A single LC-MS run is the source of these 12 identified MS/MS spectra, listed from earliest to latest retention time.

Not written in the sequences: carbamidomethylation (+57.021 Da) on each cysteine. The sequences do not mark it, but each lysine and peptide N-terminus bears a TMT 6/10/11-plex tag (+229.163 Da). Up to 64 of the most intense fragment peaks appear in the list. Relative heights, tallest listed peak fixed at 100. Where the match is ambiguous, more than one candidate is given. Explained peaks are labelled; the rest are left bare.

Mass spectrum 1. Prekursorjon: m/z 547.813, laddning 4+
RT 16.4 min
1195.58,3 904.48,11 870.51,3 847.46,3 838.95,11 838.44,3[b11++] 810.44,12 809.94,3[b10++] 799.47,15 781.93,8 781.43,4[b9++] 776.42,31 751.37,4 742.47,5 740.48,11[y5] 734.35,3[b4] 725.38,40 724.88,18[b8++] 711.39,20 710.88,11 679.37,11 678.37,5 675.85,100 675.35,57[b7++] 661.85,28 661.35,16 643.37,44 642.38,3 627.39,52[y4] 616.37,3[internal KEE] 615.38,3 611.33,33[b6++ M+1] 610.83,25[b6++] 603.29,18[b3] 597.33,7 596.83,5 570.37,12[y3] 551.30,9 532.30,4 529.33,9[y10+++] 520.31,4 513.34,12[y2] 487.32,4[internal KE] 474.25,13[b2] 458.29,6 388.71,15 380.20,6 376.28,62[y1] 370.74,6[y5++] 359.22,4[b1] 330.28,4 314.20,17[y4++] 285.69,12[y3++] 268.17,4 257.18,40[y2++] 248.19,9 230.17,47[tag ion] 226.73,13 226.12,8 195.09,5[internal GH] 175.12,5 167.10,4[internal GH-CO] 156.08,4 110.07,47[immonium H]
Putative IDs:
- EDEMKEEVIGGHK, confident
Theoretical neutral mass: 2187.1814 Da; Measured neutral mass: 2187.223 Da; Order not fixed by the main ion series: K5-E6

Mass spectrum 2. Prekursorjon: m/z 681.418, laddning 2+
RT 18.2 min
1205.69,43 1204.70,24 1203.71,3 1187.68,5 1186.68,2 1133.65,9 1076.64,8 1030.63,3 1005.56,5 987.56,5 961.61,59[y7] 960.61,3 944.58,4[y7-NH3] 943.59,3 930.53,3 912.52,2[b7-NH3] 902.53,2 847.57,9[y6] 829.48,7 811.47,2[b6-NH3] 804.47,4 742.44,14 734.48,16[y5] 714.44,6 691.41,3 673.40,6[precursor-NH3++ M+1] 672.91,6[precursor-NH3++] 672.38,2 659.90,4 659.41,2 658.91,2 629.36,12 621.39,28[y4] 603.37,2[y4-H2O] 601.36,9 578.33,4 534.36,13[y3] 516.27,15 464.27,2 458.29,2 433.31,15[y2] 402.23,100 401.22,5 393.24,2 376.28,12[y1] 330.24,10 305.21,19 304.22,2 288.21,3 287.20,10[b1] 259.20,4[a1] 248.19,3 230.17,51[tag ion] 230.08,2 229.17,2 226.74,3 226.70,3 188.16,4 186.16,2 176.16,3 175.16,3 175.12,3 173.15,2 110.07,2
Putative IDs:
- GNNLLSTGK, confident
Theoretical neutral mass: 1360.8080 Da; Taxon: Arabidopsis thaliana; Measured neutral mass: 1360.821 Da; Order not fixed by the main ion series: none

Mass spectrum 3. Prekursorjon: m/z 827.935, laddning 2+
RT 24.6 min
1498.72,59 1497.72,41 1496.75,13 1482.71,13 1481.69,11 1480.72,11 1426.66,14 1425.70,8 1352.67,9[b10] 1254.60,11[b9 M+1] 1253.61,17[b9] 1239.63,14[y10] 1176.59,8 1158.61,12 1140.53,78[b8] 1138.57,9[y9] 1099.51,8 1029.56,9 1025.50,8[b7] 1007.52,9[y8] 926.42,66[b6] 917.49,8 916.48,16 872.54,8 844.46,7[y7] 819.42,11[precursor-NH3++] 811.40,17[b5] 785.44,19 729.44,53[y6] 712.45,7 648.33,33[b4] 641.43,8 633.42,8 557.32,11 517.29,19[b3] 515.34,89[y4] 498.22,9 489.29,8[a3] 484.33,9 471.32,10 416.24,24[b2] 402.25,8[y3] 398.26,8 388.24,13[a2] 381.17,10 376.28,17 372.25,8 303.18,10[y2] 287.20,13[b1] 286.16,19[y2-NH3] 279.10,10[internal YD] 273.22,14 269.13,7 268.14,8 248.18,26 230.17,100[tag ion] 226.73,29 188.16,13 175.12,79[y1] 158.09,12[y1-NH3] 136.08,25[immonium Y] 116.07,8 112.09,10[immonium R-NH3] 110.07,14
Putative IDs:
- GETMYDVDLVQR, confident
Theoretical neutral mass: 1653.8235 Da; Measured neutral mass: 1653.855 Da; Order not fixed by the main ion series: none

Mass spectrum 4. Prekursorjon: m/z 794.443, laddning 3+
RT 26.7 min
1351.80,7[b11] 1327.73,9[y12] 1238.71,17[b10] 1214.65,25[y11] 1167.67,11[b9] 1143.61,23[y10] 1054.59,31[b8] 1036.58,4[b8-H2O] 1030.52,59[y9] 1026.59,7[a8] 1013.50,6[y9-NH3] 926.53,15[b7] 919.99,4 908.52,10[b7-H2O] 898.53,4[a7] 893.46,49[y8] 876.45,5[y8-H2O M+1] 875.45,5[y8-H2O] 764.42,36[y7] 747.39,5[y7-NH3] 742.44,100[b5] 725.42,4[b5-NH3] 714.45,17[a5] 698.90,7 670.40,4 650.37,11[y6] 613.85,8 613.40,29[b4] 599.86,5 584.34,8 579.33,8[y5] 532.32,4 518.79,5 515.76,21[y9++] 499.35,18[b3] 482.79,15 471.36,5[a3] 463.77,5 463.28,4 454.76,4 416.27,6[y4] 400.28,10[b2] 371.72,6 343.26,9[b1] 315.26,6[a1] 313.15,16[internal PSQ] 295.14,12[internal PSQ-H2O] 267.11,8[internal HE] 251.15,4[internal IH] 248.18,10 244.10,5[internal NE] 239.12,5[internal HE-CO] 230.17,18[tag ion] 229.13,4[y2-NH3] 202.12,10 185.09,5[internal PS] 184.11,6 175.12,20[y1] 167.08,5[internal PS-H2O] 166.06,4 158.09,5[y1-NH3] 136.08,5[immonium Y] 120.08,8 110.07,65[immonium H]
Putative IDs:
- IGVNEPSQLAIHENAYGLAR, confident
Theoretical neutral mass: 2380.2702 Da; Taxon: Arabidopsis thaliana; Measured neutral mass: 2380.307 Da; Order not fixed by the main ion series: P6-S7, G17-A19

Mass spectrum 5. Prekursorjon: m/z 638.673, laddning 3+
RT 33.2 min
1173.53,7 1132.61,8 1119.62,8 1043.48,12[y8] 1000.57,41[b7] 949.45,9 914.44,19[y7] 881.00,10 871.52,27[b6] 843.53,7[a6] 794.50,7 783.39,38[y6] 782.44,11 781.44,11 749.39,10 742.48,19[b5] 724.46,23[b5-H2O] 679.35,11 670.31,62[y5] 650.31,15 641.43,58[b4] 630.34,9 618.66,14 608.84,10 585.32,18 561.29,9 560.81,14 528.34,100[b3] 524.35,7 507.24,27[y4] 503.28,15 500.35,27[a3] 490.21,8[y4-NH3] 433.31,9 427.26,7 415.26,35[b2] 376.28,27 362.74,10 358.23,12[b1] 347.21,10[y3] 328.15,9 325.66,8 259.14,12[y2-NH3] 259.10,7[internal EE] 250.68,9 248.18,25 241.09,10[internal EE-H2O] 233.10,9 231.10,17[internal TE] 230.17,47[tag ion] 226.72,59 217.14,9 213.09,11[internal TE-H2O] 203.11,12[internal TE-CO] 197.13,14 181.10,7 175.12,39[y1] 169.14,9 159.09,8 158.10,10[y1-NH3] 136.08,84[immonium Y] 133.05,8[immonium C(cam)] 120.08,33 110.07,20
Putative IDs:
- QGIITEEMLYCATR, confident
Theoretical neutral mass: 1912.9590 Da; Measured neutral mass: 1912.997 Da; Order not fixed by the main ion series: A12-T13

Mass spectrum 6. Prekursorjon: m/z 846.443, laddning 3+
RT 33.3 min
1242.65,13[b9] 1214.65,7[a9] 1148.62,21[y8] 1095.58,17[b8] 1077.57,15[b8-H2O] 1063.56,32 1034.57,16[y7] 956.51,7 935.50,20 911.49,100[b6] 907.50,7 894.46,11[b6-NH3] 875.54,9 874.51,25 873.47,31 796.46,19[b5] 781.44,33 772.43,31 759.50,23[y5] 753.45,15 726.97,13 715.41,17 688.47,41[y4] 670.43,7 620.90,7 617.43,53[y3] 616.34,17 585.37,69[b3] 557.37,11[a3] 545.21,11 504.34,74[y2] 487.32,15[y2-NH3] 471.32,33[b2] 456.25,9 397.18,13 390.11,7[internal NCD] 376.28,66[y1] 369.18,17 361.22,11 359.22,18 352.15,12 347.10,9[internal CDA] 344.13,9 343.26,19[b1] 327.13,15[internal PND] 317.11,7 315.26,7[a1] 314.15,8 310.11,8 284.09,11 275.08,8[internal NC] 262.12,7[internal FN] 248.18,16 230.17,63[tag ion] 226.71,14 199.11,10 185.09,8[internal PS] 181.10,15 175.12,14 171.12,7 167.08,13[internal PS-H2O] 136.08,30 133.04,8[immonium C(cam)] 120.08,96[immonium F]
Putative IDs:
- LQNPNDPSFFNCDAALQK, confident
Theoretical neutral mass: 2536.2786 Da; Taxon: Arabidopsis thaliana; Measured neutral mass: 2536.307 Da; Order not fixed by the main ion series: P4-N5, P7-S8, C12-D13

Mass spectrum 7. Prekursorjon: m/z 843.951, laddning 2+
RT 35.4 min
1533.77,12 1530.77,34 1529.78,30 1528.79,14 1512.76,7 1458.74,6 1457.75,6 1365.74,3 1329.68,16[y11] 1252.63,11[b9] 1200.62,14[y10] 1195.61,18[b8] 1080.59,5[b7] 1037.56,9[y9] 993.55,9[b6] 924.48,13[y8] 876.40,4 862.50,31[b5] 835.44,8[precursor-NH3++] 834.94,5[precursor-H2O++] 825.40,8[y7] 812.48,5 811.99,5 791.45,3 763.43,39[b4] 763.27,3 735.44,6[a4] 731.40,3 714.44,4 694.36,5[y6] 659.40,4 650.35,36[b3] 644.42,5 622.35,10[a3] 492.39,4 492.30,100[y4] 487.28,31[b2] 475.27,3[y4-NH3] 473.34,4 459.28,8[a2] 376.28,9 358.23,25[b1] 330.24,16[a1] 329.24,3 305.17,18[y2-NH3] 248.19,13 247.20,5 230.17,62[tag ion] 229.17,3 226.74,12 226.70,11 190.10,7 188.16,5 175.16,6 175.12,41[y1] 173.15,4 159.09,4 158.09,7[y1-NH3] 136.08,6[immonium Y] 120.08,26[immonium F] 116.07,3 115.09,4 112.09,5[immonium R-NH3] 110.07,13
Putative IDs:
- QEYIVMSDGLFR, confident
Theoretical neutral mass: 1685.8650 Da; Measured neutral mass: 1685.887 Da; Order not fixed by the main ion series: L10-F11

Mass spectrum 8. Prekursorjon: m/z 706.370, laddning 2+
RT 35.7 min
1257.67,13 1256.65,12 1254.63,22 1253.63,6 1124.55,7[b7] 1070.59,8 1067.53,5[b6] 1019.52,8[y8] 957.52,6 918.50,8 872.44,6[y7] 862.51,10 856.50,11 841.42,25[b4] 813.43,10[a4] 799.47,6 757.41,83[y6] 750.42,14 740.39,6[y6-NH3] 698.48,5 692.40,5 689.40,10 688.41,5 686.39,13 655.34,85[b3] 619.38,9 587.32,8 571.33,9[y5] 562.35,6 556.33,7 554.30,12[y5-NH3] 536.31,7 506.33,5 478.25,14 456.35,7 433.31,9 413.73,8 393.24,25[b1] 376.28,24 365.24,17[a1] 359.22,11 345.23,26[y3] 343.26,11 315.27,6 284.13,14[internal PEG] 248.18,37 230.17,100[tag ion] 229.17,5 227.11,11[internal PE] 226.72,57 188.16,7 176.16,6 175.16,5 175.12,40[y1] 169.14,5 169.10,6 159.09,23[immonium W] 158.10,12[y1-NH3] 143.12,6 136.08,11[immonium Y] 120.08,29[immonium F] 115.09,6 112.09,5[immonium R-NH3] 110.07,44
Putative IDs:
- YFDWPEGLR, confident
Theoretical neutral mass: 1410.7135 Da; Measured neutral mass: 1410.725 Da; Order not fixed by the main ion series: P5-E6

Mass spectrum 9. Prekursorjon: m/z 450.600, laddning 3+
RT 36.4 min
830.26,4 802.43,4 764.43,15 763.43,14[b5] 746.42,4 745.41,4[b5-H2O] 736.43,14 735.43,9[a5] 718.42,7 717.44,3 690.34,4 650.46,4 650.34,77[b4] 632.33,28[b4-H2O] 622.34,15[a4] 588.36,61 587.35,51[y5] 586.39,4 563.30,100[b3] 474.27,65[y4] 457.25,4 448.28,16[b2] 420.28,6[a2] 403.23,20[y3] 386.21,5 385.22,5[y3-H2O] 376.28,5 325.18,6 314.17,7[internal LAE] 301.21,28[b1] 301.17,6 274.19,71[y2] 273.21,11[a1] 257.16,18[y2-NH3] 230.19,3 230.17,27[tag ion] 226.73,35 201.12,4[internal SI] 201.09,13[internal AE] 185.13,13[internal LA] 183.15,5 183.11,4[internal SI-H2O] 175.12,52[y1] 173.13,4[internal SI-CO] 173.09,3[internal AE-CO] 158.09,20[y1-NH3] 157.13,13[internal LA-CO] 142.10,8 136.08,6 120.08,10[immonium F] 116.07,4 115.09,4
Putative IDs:
- AFDSILAEVR, confident
Theoretical neutral mass: 1348.7554 Da; Measured neutral mass: 1348.778 Da; Order not fixed by the main ion series: none

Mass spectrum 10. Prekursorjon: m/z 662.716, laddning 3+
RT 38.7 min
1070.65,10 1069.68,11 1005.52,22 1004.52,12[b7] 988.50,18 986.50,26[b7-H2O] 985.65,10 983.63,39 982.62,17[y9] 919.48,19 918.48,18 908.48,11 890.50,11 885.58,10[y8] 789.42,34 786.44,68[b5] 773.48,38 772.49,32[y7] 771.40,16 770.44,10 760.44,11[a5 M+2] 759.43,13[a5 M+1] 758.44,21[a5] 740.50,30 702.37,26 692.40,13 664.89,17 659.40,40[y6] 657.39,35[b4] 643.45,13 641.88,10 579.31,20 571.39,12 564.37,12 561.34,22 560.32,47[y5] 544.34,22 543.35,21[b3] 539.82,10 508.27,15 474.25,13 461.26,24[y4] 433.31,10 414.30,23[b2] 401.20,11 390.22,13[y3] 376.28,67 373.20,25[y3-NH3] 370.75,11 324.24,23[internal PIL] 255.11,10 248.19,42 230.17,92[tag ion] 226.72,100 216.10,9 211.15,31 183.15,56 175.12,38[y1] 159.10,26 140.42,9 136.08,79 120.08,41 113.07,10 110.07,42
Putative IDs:
- ALENEMSPILVVATNR, confident
Theoretical neutral mass: 1985.0819 Da; Measured neutral mass: 1985.126 Da; Order not fixed by the main ion series: A1-L2, M6-S7, T14-N15

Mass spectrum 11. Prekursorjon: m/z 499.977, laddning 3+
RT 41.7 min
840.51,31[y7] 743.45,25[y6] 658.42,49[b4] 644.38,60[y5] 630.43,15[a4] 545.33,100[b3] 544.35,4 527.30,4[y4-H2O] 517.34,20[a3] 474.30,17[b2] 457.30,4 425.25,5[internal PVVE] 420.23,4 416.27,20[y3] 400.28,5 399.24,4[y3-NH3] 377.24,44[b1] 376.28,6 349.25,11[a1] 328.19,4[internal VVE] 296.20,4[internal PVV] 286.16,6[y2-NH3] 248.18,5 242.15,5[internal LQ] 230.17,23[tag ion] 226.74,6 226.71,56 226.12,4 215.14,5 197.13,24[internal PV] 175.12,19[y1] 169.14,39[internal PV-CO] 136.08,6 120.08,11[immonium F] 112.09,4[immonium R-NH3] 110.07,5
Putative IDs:
- FPALPVVELQR, confident
Theoretical neutral mass: 1496.8918 Da; Measured neutral mass: 1496.909 Da; Order not fixed by the main ion series: V7-E8, L9-Q10

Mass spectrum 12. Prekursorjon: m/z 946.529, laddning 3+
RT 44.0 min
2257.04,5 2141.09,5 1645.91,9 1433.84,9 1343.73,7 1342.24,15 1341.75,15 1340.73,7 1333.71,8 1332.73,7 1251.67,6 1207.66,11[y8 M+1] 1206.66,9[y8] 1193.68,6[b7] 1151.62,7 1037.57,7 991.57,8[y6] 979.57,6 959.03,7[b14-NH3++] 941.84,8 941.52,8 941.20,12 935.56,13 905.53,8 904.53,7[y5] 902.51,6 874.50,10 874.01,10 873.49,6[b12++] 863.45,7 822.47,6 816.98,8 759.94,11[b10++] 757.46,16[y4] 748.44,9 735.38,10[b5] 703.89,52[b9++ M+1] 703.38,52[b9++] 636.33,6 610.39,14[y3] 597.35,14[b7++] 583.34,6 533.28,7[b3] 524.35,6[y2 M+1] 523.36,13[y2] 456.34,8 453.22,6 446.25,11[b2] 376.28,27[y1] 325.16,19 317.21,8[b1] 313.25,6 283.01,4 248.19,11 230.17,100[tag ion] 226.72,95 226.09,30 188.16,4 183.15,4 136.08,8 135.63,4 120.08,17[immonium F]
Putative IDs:
- SESMATKPDLLNTSFFSFK, confident
Theoretical neutral mass: 2836.5290 Da; Measured neutral mass: 2836.565 Da; Order not fixed by the main ion series: M4-A5, T6-K7, P8-D9

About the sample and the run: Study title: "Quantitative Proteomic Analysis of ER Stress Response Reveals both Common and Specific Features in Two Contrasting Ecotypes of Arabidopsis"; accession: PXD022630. Source species: Arabidopsis thaliana. Sample conditions: material: whole seedlings. Digestion protease: trypsin. Precursors were fragmented using HCD; instrument: Q Exactive.